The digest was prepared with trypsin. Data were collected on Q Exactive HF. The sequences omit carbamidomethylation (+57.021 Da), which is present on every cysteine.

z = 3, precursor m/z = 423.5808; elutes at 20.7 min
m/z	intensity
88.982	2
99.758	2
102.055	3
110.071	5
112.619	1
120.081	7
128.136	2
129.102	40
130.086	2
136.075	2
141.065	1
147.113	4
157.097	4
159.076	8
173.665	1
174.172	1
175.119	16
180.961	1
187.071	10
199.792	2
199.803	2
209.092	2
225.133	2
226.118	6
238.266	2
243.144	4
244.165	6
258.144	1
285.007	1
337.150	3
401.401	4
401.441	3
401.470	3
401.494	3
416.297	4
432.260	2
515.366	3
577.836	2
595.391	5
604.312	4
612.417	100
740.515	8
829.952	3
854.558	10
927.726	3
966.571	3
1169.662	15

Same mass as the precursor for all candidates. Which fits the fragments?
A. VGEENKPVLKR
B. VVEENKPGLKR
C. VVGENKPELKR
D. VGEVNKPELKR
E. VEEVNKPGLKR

The peptide is VGEENKPVLKR (A). Series b and y, matched ions: 8 for A, 3 for B, 3 for C, 4 for D and 3 for E.

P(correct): 99%
Fragment annotation:
ion	m/z
y1	175.119
y3	416.297
y4	515.366
y5	612.417
y6	740.515
y7	854.558
y10	1169.662
b2	157.097
y5-NH3	595.391
y8-NH3	966.571
a2	129.102
a3	258.144
GE-CO internal	159.076
GE internal	187.071
NK internal	243.144
imm(E)	102.055